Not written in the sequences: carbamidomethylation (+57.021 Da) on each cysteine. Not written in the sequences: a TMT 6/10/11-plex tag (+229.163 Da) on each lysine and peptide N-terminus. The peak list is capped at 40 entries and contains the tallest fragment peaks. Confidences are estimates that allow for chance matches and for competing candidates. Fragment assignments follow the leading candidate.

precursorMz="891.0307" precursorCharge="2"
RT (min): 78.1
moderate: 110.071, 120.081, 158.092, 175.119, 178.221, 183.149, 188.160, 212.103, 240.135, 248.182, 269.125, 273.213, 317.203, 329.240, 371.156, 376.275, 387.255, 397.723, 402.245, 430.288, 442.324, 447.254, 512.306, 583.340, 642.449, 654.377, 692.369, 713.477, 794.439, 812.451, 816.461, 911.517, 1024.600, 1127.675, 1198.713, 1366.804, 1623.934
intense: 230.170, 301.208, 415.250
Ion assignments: {"y1 +R": 175.119, "y3 +NL": 402.245, "y10": 1127.675, "y11 +A": 1198.713, "y13 +PA": 1366.804, "b1 +A": 301.208, "b2 +N": 415.250, "b3 +P": 512.306, "b4 +A": 583.340, "b5 +A": 654.377, "b7 +GT": 812.451, "b8 +V": 911.517, "b9 +I": 1024.600, "y1-NH3": 158.092, "b7-H2O": 794.439, "a1": 273.213, "a2": 387.255, "internal NP": 212.103, "internal PAA": 240.135, "whole tag": 230.170}
Possible peptides: {"ANPAAGTVILLENLR": "firm, 99%"}
Modifications: only the fixed ones
Molecular formula: C76[13C]4H138N21[15N]O23
Calculated mass: 1780.0410 Da
Cleavages seen: 10 of 14
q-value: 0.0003
Taxon: Mus musculus
Measured neutral mass: 1780.047 Da

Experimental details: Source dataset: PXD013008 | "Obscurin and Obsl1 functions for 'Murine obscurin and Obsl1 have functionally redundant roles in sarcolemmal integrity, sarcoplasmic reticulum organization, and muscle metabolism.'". Taxonomy: Mus musculus. Whole muscle lysed, acto-myosin removed by precipitation, trypsin digest, isobaric TMT labelling, pooled and fractionated by high pH reverse phase; nano UPLC C18 on Orbitrap with HCD and EThcD fragmentation. Recorded for this sample: run type: fraction series; material: tibialis anterior muscle. Proteins were digested with trypsin. Run on LTQ Orbitrap Elite, fragmented with HCD.